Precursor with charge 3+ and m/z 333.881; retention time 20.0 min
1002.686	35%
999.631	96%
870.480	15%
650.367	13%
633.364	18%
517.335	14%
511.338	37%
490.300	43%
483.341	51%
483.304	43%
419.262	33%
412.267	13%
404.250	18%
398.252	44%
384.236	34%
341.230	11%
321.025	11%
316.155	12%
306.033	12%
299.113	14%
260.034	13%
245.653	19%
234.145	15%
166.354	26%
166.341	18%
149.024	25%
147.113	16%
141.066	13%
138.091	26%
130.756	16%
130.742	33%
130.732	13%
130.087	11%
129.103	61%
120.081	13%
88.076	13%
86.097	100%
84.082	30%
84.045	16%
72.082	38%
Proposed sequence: VRAGVLKEK, likely, 80%; PRKTLKEK, long shot, 20%
Another sequence also explains some of the peaks.
Annotation (best match): y1 = 147.113; y3 = 404.250; y4 = 517.335; b4 = 384.236; b5 = 483.304; y1-H2O = 129.103; y1-NH3 = 130.087; precursor = 999.631; imm V = 72.082; imm E-H2O = 84.045; imm K-NH3 = 84.082; imm L/I = 86.097

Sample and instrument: Organism: Homo sapiens. Sample conditions: material: xenograft tumor from NSG mouse; clinical group: acute myeloid leukemia; extract: MHC class I peptides. Protease treatment was omitted before the peptides were measured. Run on Q Exactive HF.